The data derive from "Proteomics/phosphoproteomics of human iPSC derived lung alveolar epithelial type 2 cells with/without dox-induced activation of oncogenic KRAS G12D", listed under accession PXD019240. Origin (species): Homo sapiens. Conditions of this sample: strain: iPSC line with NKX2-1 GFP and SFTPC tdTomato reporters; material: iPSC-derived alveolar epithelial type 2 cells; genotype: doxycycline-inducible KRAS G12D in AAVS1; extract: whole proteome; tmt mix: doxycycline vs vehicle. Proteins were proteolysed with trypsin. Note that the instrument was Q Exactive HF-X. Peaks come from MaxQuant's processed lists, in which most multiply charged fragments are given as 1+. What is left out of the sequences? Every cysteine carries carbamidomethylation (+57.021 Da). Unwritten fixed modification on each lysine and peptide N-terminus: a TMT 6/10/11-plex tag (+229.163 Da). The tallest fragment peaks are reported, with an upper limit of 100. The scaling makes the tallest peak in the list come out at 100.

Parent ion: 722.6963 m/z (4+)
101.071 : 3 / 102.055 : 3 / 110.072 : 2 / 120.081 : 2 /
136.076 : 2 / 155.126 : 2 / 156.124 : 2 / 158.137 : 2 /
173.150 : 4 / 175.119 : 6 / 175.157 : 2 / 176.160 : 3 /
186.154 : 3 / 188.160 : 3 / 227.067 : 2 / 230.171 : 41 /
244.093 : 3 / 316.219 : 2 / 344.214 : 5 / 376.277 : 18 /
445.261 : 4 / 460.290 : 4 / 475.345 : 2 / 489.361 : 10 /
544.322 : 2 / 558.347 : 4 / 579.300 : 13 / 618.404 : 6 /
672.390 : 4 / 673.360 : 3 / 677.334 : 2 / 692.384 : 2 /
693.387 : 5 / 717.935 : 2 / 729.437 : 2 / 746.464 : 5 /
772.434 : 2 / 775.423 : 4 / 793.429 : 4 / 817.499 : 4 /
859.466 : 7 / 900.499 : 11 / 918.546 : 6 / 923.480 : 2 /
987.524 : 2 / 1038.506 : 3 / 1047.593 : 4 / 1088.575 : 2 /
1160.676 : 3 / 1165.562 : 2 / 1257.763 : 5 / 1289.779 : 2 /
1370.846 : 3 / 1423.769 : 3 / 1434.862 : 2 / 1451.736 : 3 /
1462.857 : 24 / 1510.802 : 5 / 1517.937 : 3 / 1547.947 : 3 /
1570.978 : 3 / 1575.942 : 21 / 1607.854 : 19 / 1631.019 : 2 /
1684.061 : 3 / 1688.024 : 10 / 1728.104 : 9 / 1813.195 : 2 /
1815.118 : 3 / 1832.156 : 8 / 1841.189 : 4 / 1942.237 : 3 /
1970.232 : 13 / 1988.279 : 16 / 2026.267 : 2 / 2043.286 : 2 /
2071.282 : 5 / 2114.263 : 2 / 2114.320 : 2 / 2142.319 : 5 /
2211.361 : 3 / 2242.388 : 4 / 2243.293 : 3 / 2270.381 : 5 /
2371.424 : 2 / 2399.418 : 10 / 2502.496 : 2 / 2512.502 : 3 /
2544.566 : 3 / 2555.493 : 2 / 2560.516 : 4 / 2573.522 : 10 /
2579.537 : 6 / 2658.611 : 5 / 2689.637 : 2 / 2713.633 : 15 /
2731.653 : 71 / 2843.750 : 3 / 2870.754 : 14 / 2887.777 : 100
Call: NTLNIDKLKIETAQELK, probability 99%
Monoisotopic mass: 2886.7565 Da; Matched intensity: 49%; Cleavages seen: 15 of 16; Protein match: Nucleoporin p58/p45 (NUP58, Q9BVL2); Location: 304-320; Taxon: Homo sapiens
Fragment matches:
376.277: y1
489.361: y2
618.404: y3
746.464: y4
817.499: y5
918.546: y6
1047.593: y7
1160.676: y8
1517.937: y9
1631.019: y10
1988.279: y11
2544.566: y16
344.214: b1
445.261: b2
558.347: b3
672.390: b4
900.499: b6
1257.763: b7
1370.846: b8
1728.104: b9
1841.189: b10
1970.232: b11
2071.282: b12
2142.319: b13
2270.381: b14
2399.418: b15
2512.502: b16
729.437: y4-NH3
316.219: a1
1813.195: a10
1942.237: a11
2043.286: a12
2114.320: a13
2242.388: a14
2371.424: a15
2887.777: precursor
101.071: imm. Q
102.055: imm. E
230.171: tag ion